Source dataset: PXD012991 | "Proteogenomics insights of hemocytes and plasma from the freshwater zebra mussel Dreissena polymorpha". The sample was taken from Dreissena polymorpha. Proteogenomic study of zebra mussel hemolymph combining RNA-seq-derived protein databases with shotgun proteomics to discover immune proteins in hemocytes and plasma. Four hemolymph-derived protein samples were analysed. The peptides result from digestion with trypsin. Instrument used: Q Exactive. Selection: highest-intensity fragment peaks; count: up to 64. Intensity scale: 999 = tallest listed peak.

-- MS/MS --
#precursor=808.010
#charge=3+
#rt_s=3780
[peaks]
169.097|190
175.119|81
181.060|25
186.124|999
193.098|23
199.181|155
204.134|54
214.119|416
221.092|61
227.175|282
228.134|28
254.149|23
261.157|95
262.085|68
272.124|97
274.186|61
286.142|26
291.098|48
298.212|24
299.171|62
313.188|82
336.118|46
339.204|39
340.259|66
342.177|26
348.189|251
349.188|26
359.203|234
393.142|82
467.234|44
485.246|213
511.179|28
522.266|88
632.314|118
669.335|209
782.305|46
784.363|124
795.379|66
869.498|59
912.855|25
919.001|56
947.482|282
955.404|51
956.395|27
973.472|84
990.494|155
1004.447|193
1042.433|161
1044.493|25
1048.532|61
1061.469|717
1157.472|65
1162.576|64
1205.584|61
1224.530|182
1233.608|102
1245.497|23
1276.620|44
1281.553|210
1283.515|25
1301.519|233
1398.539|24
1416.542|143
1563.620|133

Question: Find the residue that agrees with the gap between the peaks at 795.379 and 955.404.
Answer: They sit 160.025 apart, and that matches cysteine (C) with carbamidomethylation (residue mass 160.031).

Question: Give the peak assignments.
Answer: 186.124 is a2, 204.134 is y2, 214.119 is b2, 228.134 is LN internal, 261.157 is y3, 262.085 is NM(ox) internal, 272.124 is VDG internal, 286.142 is DGL internal, 313.188 is b3, 348.189 is y4, 467.234 is b5-H2O, 485.246 is y5, 632.314 is y6, 782.305 is y14(2+), 795.379 is y7, 912.855 is y16(2+), 955.404 is y8, 1042.433 is y9, 1157.472 is y10, 1283.515 is y12-H2O, 1301.519 is y12, 1398.539 is y13-H2O, 1416.542 is y13, 1563.620 is y14

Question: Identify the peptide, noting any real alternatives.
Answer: NVVDGLNM(ox)FDGSDSC(cam)YFHSGGK
Posterior probability: 0.99

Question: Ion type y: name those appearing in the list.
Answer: y2, y3, y4, y5, y6, y7, y8, y9, y10, y12, y13, y14 and y16.

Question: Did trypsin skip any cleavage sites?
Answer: No, none.